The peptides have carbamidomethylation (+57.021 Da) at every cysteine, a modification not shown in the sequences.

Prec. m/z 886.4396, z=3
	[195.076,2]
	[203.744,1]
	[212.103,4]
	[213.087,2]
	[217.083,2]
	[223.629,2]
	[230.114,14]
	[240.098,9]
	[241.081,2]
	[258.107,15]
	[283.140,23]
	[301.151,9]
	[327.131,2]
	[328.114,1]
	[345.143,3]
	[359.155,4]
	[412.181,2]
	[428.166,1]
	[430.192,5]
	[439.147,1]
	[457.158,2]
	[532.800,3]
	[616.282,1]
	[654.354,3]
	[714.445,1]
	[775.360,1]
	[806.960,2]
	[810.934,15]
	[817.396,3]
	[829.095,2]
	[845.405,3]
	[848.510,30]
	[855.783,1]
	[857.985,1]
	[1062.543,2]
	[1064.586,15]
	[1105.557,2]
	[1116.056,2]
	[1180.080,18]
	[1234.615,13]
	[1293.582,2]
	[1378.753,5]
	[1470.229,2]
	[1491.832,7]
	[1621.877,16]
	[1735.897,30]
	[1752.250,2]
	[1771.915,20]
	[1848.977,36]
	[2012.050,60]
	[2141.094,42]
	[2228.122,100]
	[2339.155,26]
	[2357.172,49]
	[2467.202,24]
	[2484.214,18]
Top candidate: ATQESEYLDELAKDTDALLGYRR (99%)
Modifications: none; Molecular formula: C114H181N31O42; Explained intensity: 83%; Cleavages seen: 12 of 22; Precursor neutral mass: 2656.297 Da; Order not shown by the fragments: A1-Q3, K13-D14, T15-D16, A17-R23
Assigned peaks:
	[195.076,2] ?
	[203.744,1] ?
	[212.103,4] internal TQ-H2O
	[213.087,2] ?
	[217.083,2] internal ES
	[223.629,2] ?
	[230.114,14] internal TQ
	[240.098,9] internal QE-H2O
	[241.081,2] ?
	[258.107,15] internal QE
	[283.140,23] b3-H2O+
	[301.151,9] b3+
	[327.131,2] internal QES-H2O
	[328.114,1] ?
	[345.143,3] internal QES
	[359.155,4] internal TQE
	[412.181,2] b4-H2O+
	[428.166,1] ?
	[430.192,5] b4+
	[439.147,1] ?
	[457.158,2] ?
	[532.800,3] y9++
	[616.282,1] ?
	[654.354,3] y11++
	[714.445,1] ?
	[775.360,1] ?
	[806.960,2] ?
	[810.934,15] y14++
	[817.396,3] ?
	[829.095,2] ?
	[845.405,3] ?
	[848.510,30] y7+
	[855.783,1] ?
	[857.985,1] ?
	[1062.543,2] y18-NH3++
	[1064.586,15] y9+
	[1105.557,2] y19-H2O++
	[1116.056,2] ?
	[1180.080,18] ?
	[1234.615,13] y21-NH3++
	[1293.582,2] ?
	[1378.753,5] y12+
	[1470.229,2] ?
	[1491.832,7] y13+
	[1621.877,16] ?
	[1735.897,30] y15+
	[1752.250,2] ?
	[1771.915,20] ?
	[1848.977,36] y16+
	[2012.050,60] y17+
	[2141.094,42] y18+
	[2228.122,100] y19+
	[2339.155,26] y20-H2O+
	[2357.172,49] y20+
	[2467.202,24] y21-H2O+
	[2484.214,18] ?

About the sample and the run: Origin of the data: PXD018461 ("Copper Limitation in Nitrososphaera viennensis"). The specimen is from Nitrososphaera viennensis EN76. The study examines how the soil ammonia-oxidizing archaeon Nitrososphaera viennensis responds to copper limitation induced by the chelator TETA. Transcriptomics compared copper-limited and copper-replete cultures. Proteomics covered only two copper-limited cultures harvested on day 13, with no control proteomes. Experimental condition: strain: EN76; material: cells; treatment: copper limitation (TETA chelator); time: 13 days; extract: TRIzol protein extract. The peptides result from digestion with trypsin. Spectra were acquired on Q Exactive Plus. Note that fragments of known charge are reported as if singly charged.